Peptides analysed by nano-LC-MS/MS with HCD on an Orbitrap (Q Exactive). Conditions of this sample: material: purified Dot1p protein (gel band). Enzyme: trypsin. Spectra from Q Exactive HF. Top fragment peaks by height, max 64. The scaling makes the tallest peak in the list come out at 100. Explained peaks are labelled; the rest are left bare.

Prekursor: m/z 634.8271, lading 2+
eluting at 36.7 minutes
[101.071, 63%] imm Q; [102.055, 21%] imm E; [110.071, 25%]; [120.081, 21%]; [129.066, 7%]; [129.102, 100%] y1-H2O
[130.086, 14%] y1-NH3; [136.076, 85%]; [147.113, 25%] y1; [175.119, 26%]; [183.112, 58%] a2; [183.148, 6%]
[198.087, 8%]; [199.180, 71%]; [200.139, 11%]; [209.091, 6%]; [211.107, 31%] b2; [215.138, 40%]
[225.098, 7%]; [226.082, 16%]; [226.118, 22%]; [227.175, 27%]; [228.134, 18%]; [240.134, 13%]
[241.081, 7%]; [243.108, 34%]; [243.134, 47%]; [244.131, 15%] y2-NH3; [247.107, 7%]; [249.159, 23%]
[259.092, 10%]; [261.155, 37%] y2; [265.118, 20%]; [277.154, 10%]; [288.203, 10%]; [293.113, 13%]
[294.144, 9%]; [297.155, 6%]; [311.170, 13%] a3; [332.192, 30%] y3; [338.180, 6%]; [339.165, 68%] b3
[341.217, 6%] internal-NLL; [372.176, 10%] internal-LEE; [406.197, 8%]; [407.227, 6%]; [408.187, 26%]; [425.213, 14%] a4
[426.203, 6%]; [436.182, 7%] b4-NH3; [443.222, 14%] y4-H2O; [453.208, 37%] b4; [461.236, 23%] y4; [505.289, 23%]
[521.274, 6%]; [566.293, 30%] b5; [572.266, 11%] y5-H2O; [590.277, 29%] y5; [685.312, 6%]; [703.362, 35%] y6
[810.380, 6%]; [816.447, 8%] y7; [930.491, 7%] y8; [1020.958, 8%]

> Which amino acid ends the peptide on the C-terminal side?
K, lysine.

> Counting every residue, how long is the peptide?
The peptide has 11 residues.

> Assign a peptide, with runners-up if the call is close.
  [-17.0265]-QVQNLLEEANK (confidence 0.99)

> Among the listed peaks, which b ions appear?
b2, b3, b4 and b5.